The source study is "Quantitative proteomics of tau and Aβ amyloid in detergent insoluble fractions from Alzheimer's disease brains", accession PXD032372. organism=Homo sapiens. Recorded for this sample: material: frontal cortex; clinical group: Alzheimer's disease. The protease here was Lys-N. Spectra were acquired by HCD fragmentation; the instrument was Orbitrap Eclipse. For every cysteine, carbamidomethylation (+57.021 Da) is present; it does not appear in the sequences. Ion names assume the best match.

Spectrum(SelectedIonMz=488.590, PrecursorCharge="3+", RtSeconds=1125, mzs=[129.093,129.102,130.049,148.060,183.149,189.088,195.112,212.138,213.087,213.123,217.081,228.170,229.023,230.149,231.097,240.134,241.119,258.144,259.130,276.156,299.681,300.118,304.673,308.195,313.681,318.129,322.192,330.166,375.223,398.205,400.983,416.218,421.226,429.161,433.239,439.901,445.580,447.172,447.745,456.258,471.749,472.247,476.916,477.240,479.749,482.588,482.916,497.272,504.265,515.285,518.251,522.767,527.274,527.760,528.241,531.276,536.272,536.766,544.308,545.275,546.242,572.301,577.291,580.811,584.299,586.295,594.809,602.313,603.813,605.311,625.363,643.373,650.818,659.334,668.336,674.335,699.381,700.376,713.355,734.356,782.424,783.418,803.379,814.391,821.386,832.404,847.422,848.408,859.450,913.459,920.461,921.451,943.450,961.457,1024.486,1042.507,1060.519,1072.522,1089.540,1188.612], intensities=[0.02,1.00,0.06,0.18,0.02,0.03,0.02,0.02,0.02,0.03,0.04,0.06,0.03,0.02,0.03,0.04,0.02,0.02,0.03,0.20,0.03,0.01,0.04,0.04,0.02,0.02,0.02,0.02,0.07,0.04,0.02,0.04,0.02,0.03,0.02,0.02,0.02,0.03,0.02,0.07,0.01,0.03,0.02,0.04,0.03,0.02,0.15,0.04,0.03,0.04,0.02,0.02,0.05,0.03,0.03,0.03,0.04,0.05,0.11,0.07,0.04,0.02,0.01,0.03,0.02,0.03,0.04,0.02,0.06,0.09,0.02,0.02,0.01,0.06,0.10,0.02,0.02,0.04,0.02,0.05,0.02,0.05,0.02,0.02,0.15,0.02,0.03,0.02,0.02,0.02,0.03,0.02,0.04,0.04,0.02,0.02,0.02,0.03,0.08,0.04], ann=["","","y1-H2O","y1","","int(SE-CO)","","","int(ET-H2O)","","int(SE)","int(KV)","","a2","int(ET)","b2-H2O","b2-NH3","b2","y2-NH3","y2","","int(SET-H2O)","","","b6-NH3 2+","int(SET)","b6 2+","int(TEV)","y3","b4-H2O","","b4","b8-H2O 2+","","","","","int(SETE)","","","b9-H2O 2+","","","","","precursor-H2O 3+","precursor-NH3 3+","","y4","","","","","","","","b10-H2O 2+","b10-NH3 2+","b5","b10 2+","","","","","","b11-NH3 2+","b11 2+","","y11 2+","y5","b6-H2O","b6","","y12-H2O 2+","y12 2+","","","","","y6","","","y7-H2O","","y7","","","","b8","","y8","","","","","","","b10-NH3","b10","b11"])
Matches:
1. KEGTKVSETEVKE 0.99
PTMs: none
Formula: C61H106N16O25
Calculated monoisotopic mass: 1462.7515 Da
Explained intensity: 50%
Backbone bonds with an ion: 11 of 12
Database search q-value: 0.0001
Neutral mass: 1462.748 Da
Order taken from the database: G3-T4